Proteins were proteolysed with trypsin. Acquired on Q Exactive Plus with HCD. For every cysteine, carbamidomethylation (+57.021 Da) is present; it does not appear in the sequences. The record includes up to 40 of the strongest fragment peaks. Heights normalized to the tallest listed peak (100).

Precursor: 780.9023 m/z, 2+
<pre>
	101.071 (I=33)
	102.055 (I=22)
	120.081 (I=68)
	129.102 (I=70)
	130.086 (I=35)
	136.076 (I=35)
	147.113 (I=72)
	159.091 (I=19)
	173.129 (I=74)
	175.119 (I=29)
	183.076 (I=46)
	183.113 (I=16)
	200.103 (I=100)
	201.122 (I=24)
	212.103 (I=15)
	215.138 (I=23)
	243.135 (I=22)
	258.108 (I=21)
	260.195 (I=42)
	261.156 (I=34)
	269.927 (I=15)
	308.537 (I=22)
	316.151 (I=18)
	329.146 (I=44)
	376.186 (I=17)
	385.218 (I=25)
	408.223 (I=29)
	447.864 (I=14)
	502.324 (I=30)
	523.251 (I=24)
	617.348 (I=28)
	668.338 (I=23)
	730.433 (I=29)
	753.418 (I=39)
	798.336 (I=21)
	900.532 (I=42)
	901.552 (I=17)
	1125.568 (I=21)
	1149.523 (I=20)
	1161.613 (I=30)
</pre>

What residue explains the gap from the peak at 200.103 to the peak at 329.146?
Observed difference: 129.043. Matching residue: glutamate (E). Residue mass: 129.043.

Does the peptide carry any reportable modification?
Yes, it bears oxidation on M6.

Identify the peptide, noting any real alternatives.
AQEANM(ox)GLLDEILK (0.99)

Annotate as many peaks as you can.
147.113 → y1+
260.195 → y2+
502.324 → y4+
617.348 → y5+
730.433 → y6+
900.532 → y8+
1161.613 → y10+
200.103 → b2+
329.146 → b3+
129.102 → y1-H2O+
130.086 → y1-NH3+
183.076 → b2-NH3+
101.071 → Imm-Q
102.055 → Imm-E

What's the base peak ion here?
The signal at m/z 200.103 is annotated b2+: the first 2 residues (AQ), charge 1+.

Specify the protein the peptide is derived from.
Alpha-aminoadipic semialdehyde synthase, mitochondrial (AASS, Q9UDR5), residues 115 to 128.

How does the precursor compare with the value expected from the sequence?
The mass error is +2.3 ppm, as the calculated m/z is 780.9005.